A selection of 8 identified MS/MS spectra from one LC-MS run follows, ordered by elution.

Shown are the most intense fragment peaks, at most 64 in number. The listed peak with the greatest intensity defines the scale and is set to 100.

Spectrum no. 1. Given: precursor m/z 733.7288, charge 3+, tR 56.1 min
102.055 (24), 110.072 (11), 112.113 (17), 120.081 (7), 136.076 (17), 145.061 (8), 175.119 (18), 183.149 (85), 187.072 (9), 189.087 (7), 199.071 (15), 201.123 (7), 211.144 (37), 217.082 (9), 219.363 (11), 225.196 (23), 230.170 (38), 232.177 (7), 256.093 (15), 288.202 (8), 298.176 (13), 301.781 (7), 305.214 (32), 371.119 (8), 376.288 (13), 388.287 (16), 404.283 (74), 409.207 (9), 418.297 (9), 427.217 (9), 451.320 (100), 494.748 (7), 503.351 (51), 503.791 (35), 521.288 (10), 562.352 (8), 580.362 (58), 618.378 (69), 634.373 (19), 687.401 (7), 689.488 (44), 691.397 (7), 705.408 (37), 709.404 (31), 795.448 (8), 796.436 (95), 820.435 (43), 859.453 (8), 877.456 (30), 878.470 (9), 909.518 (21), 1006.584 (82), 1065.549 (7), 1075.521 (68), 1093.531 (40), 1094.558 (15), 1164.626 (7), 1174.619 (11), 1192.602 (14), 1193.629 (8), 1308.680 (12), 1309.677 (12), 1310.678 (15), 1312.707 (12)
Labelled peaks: 451.320 = y1 +K(tmtpro) | 580.362 = y2 +E | 709.404 = y3 +E | 796.436 = y4 +S | 909.518 = y5 +L | 503.791 = y6^2 +P | 404.283 = b1 +(tmtpro)-V | 503.351 = b2 +V | 618.378 = b3 +D | 705.408 = b4 +S | 820.435 = b5 +N(deam) | 877.456 = b6 +G | 1093.531 = b8 +ES | 1192.602 = b9 +V | 562.352 = y2-H2O | 691.397 = y3-H2O | 687.401 = b4-H2O | 859.453 = b6-H2O | 1075.521 = b8-H2O | 376.288 = a1 | 183.149 = int(PL-CO) | 187.072 = int(GE) | 189.087 = int(ES-CO) | 199.071 = int(ES-H2O) | 201.123 = int(LS) | 211.144 = int(PL) | 217.082 = int(ES) | 298.176 = int(PLS) | 427.217 = int(PLSE) | 102.055 = immonium E | 305.214 = intact tag
Best hit: (tmtpro)-VVDSN(deam)GESVPLSEEK(tmtpro) as its M+1 isotope
Probability: 0.90
Lower-ranked matches: none close

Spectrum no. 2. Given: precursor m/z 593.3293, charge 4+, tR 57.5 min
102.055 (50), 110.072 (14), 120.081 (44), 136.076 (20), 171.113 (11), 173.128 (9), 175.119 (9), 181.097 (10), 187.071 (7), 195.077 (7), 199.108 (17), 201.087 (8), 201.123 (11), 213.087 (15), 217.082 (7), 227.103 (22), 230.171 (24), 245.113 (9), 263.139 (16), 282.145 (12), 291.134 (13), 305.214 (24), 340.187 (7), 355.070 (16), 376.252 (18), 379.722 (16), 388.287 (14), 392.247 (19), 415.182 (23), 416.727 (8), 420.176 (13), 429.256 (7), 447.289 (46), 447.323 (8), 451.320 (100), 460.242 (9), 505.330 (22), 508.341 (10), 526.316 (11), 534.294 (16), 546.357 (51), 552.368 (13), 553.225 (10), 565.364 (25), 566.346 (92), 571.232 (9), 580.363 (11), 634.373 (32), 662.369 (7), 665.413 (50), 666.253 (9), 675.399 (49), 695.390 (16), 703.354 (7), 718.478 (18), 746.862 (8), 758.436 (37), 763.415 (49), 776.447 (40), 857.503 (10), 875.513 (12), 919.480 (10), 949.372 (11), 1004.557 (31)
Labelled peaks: 451.320 = y1 +K(tmtpro) | 566.346 = y2 +D | 665.413 = y3 +V | 534.294 = y7^2 | 376.252 = b1 +(tmtpro)-A | 447.289 = b2 +A | 546.357 = b3 +V | 675.399 = b4 +E | 776.447 = b5 +T | 875.513 = b6 +V | 1004.557 = b7 +E | 758.436 = b5-H2O | 857.503 = b6-H2O | 171.113 = int(AV) | 173.128 = int(TV-CO) | 181.097 = int(PT-H2O) | 199.108 = int(PT) | 201.123 = int(TV) | 217.082 = int(TD) | 227.103 = int(EP) | 415.182 = int(PTTD) | 102.055 = immonium E | 305.214 = intact tag
Best hit: (tmtpro)-AAVETVEPTTDSSIVDK(tmtpro)
Probability: 0.99
Lower-ranked matches: none close

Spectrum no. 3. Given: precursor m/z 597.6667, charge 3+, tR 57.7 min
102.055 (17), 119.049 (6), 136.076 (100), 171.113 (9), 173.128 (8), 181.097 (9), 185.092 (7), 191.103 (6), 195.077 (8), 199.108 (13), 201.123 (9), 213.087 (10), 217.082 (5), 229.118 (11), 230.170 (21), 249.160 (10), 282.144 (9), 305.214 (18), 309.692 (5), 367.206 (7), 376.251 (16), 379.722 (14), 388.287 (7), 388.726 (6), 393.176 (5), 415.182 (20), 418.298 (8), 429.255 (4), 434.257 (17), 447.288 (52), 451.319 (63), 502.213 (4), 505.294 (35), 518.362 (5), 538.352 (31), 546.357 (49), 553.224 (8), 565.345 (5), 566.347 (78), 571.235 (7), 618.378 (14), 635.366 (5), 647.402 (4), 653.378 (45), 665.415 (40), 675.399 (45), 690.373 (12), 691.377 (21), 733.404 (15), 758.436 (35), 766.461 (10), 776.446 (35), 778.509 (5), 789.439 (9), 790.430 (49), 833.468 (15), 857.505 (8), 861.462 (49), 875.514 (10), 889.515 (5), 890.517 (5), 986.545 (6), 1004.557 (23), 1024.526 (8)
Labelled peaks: 451.319 = y1 +K(tmtpro) | 538.352 = y2 +S | 653.378 = y3 +D | 766.461 = y4 +I | 434.257 = b1 +(tmtpro)-E | 505.294 = b2 +A | 618.378 = b3 +I | 733.404 = b4 +D | 790.430 = b5 +G | 861.462 = b6 +A | 1024.526 = b7 +Y | 635.366 = y3-H2O | 833.468 = a6 | 102.055 = immonium E | 136.076 = immonium Y | 305.214 = intact tag
Best hit: (tmtpro)-EAIDGAYIDSK(tmtpro) as its M+1 isotope
Probability: 0.99
Lower-ranked matches: none close
From protein: Small ribosomal subunit protein uS17x (RPS11C, P42733)
Position in protein: 48-58

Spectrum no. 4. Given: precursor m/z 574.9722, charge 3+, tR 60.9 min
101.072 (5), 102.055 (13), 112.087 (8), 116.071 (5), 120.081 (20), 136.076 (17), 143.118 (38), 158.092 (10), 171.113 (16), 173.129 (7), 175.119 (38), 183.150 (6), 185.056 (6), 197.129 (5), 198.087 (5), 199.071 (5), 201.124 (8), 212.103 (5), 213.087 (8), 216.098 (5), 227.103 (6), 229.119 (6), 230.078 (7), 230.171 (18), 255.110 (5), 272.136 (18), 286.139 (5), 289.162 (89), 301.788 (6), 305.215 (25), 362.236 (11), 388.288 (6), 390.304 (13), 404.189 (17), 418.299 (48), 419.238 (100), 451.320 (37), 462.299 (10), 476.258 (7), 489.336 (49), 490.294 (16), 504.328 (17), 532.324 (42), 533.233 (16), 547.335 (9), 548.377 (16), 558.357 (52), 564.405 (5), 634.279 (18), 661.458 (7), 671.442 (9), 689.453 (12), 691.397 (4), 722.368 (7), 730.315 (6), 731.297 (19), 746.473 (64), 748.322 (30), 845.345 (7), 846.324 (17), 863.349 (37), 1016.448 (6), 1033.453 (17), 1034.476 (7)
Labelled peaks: 175.119 = y1 +R | 289.162 = y2 +N | 404.189 = y3 +D | 533.233 = y4 +E | 634.279 = y5 +T | 748.322 = y6 +N | 863.349 = y7 +D | 1033.453 = y9 +GL | 418.299 = b1 +(tmtpro)-L | 489.336 = b2 +A | 689.453 = b4 +SI | 746.473 = b5 +G | 158.092 = y1-NH3 | 272.136 = y2-NH3 | 730.315 = y6-H2O | 731.297 = y6-NH3 | 845.345 = y7-H2O | 846.324 = y7-NH3 | 558.357 = b3-H2O | 671.442 = b4-H2O | 390.304 = a1 | 548.377 = a3 | 661.458 = a4 | 143.118 = int(IG-CO) | 171.113 = int(IG) | 173.129 = int(SI-CO) | 198.087 = int(NT-H2O) | 201.124 = int(SI) | 216.098 = int(NT) | 229.119 = int(LD) | 230.078 = int(DN) | 286.139 = int(GLD) | 102.055 = immonium E | 112.087 = immonium R-NH3 | 305.215 = intact tag
Best hit: (tmtpro)-LASIGLDNTEDNR as its M+1 isotope
Probability: 0.99
Lower-ranked matches: none close

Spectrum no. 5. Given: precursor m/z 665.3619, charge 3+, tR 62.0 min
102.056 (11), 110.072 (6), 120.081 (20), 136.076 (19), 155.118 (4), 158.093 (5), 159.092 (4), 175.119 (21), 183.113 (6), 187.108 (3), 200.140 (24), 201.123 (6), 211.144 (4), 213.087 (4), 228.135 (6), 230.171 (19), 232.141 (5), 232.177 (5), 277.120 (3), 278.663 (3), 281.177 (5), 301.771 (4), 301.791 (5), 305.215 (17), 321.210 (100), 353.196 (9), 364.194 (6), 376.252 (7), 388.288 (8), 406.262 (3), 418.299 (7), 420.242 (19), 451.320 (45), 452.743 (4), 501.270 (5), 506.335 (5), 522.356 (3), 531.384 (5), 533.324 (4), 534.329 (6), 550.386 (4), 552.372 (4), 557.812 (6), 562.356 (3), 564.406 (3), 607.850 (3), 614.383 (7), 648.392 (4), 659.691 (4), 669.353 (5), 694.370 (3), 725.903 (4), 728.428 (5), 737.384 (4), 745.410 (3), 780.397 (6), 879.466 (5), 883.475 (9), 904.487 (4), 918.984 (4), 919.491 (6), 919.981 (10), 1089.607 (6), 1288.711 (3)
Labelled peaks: 175.119 = y1 +R | 780.397 = y6 | 879.466 = y7 +V | 1089.607 = y9 +PL | 1288.711 = y11 +AQ | 353.196 = b3^2 +(tmtpro)-RED | 904.487 = b5 +AQ | 452.743 = b5^2 | 501.270 = b6^2 +P | 557.812 = b7^2 +L | 745.410 = b10^2 +VFE | 158.093 = y1-NH3 | 562.356 = a2 | 102.056 = immonium E | 120.081 = immonium F | 305.215 = intact tag
Best hit: (tmtpro)-REDAQPLVFEVTER as its M+1 isotope
Probability: 0.99
Lower-ranked matches: none close

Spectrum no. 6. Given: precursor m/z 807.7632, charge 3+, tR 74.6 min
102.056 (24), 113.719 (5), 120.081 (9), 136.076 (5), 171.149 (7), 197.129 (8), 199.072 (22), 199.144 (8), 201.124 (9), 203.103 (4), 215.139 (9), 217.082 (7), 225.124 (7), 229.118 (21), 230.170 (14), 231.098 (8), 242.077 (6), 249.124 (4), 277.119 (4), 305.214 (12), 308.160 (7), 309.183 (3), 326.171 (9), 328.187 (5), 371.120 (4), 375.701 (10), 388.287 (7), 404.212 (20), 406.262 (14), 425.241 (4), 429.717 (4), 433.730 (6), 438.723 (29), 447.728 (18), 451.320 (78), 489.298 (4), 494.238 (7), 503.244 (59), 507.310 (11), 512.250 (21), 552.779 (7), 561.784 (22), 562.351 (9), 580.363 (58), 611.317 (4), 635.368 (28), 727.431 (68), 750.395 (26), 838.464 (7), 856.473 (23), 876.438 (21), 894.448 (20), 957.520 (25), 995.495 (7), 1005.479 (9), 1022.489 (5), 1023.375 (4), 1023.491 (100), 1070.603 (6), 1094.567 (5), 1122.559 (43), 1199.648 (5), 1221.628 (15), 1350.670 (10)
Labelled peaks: 451.320 = y1 +K(tmtpro) | 580.363 = y2 +E | 727.431 = y3 +F | 856.473 = y4 +E | 957.520 = y5 +T | 1070.603 = y6 +L | 1199.648 = y7 +E | 406.262 = b1 +(tmtpro)-T | 507.310 = b2 +T | 635.368 = b3 +Q | 750.395 = b4 +N(deam) | 894.448 = b6 +GS | 1023.491 = b7 +E | 1122.559 = b8 +V | 1221.628 = b9 +V | 1350.670 = b10 +E | 562.351 = y2-H2O | 838.464 = y4-H2O | 489.298 = b2-H2O | 876.438 = b6-H2O | 1005.479 = b7-H2O | 995.495 = a7 | 1094.567 = a8 | 171.149 = int(VV-CO) | 197.129 = int(LT-H2O) | 199.072 = int(SE-H2O) | 199.144 = int(VV) | 201.124 = int(EV-CO) | 203.103 = int(TE-CO) | 215.139 = int(LT) | 217.082 = int(SE) | 229.118 = int(EV) | 231.098 = int(TE) | 249.124 = int(EF-CO) | 277.119 = int(EF) | 328.187 = int(EVV) | 102.056 = immonium E | 120.081 = immonium F | 305.214 = intact tag
Best hit: (tmtpro)-TTQN(deam)GSEVVELTEFEK(tmtpro) as its M+1 isotope
Probability: 0.90
Lower-ranked matches: none close

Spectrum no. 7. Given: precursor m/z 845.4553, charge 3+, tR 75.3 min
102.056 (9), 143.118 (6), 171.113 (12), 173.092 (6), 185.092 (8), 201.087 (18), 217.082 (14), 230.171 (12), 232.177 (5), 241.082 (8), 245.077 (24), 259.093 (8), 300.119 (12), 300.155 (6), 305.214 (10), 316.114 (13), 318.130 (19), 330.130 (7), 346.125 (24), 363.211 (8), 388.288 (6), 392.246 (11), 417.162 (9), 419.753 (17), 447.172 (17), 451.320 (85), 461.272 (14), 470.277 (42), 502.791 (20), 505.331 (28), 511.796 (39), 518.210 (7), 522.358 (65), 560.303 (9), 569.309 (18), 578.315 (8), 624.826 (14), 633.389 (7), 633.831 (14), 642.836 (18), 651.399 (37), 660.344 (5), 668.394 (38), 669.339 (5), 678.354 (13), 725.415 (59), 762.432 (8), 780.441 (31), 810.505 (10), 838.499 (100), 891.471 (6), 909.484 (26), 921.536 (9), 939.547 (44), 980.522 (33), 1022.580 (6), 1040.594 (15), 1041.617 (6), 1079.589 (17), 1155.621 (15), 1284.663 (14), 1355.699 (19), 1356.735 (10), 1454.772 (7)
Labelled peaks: 451.320 = y1 +K(tmtpro) | 522.358 = y2 +A | 651.399 = y3 +E | 780.441 = y4 +E | 909.484 = y5 +E | 980.522 = y6 +A | 1079.589 = y7 +V | 392.246 = b1 +(tmtpro)-S | 505.331 = b2 +I | 668.394 = b3 +Y | 725.415 = b4 +G | 838.499 = b5 +L | 939.547 = b6 +T | 1040.594 = b7 +T | 1155.621 = b8 +D | 1284.663 = b9 +E | 1355.699 = b10 +A | 1454.772 = b11 +V | 633.389 = y3-H2O | 762.432 = y4-H2O | 891.471 = y5-H2O | 921.536 = b6-H2O | 1022.580 = b7-H2O | 810.505 = a5 | 143.118 = int(GL-CO) | 171.113 = int(GL) | 173.092 = int(EA-CO) | 201.087 = int(EA) | 217.082 = int(TD) | 241.082 = int(EE-H2O) | 245.077 = int(DE) | 259.093 = int(EE) | 300.119 = int(TTD-H2O) | 300.155 = int(EAV) | 316.114 = int(DEA) | 318.130 = int(TTD) | 330.130 = int(AEE) | 346.125 = int(TDE) | 417.162 = int(TDEA) | 447.172 = int(TTDE) | 102.056 = immonium E | 305.214 = intact tag
Best hit: (tmtpro)-SIYGLTTDEAVVAEEEAK(tmtpro) as its M+1 isotope
Probability: 0.99
Lower-ranked matches: none close

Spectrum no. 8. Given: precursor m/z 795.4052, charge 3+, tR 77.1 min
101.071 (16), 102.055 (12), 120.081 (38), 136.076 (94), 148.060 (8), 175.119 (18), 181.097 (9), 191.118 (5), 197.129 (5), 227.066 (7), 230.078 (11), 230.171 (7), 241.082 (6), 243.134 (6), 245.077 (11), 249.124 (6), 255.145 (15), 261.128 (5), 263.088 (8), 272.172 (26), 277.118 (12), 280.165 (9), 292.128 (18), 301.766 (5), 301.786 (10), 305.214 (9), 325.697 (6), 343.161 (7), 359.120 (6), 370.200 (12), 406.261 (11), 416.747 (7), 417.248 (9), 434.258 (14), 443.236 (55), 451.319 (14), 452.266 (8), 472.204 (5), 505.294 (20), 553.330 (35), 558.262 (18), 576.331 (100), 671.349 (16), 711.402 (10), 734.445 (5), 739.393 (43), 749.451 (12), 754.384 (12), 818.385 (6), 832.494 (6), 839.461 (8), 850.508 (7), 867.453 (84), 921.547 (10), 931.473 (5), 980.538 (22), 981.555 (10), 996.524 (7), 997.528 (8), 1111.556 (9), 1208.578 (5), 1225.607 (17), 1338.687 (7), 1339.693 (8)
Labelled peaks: 175.119 = y1 +R | 272.172 = y2 +P | 443.236 = y4 +GN | 558.262 = y5 +D | 671.349 = y6 +L | 818.385 = y7 +M(ox) | 931.473 = y8 +L | 434.258 = b1 +(tmtpro)-E | 505.294 = b2 +A | 576.331 = b3 +A | 739.393 = b4 +Y | 867.453 = b5 +Q | 980.538 = b6 +I | 255.145 = y2-NH3 | 754.384 = y7-CH4SO | 406.261 = a1 | 711.402 = a4 | 839.461 = a5 | 227.066 = int(DE-H2O) | 230.078 = int(ND) | 243.134 = int(EL) | 245.077 = int(DE) | 261.128 = int(LM(ox)) | 292.128 = int(YQ) | 343.161 = int(IND) | 359.120 = int(NDE) | 472.204 = int(INDE) | 101.071 = immonium Q | 102.055 = immonium E | 136.076 = immonium Y | 305.214 = intact tag
Best hit: (tmtpro)-EAAYQIINDELM(ox)LDGNPR as its M+2 isotope
Probability: 0.98
Lower-ranked matches: none close

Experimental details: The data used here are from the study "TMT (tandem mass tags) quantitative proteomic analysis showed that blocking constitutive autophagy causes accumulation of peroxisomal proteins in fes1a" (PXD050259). The sample was sourced from Arabidopsis thaliana. Sample details: material: seedlings; medium: MS solid medium. The peptides come from proteins digested with trypsin. The measurements used Q Exactive HF as the mass spectrometer and HCD for fragmentation.